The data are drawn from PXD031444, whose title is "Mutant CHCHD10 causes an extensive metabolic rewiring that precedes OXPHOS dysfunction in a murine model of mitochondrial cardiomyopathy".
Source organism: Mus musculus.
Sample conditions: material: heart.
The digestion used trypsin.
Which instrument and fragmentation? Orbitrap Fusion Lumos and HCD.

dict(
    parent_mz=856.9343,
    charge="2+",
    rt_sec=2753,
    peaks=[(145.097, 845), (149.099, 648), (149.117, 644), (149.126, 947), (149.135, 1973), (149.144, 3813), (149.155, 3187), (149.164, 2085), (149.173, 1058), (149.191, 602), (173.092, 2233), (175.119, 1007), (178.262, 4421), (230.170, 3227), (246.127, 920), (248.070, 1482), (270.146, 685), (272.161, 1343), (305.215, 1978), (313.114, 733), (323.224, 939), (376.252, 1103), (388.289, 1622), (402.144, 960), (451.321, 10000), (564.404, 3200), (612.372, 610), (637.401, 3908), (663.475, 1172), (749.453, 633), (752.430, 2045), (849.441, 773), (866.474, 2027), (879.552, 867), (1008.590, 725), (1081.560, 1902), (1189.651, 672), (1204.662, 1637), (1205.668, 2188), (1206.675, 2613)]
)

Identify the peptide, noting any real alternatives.
TAVSC(+57.02)LSQNDWK(+304.21)
Assignment confidence: 0.99

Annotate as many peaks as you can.
451.32: y1, 637.40: y2, 173.09: b2, 752.43: y3, 866.47: y4, 305.22: intact tag, 1081.56: y6, 272.16: b3, 145.10: a2, 849.44: y4-NH3

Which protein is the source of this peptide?
DCN1-like protein 1 (Dcun1d1, Q9QZ73), residues 25 to 36 (other genes whose proteins hold it: 2).

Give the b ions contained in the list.
b2 and b3.